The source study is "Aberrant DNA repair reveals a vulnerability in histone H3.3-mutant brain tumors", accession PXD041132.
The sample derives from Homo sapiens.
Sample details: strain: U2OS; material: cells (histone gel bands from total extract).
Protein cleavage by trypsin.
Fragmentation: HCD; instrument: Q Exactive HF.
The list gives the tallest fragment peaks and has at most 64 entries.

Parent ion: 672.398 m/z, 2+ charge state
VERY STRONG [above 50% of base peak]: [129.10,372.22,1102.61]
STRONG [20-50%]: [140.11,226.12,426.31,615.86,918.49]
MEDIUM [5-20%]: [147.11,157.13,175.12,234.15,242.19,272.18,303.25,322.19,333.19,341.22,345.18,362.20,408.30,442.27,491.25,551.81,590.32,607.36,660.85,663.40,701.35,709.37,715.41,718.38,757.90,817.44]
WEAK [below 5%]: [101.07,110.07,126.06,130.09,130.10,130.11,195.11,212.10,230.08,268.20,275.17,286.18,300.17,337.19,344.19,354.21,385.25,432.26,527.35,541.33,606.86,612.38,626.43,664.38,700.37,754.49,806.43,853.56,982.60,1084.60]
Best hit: IKK(prop)TVQVEQSK
ID confidence: 90%
Chemical formula: C59H106N16O19
Calculated mass: 1342.7820 Da
Explained intensity: 59%
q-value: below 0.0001
Organism: Homo sapiens
Observed mass: 1342.781 Da
Order not fixed by the main ion series: none
Matched peaks: 101.07 [immonium Q] | 129.10 [y1-18] | 130.09 [y1-17] | 130.11 [y1-18+i] | 147.11 [y1] | 234.15 [y2] | 242.19 [b2] | 286.18 [int. K(prop)T] | 344.19 [y3-18] | 345.18 [y3-17] | 362.20 [y3] | 385.25 [int. K(prop)TV] | 408.30 [b3-18] | 426.31 [b3] | 491.25 [y4] | 551.81 [y9^2] | 590.32 [y5] | 606.86 [y10-18^2] | 615.86 [y10^2] | 626.43 [b5] | 700.37 [y6-18] | 701.35 [y6-17] | 718.38 [y6] | 754.49 [b6] | 817.44 [y7] | 853.56 [b7] | 918.49 [y8] | 982.60 [b8] | 1084.60 [y9-18] | 1102.61 [y9]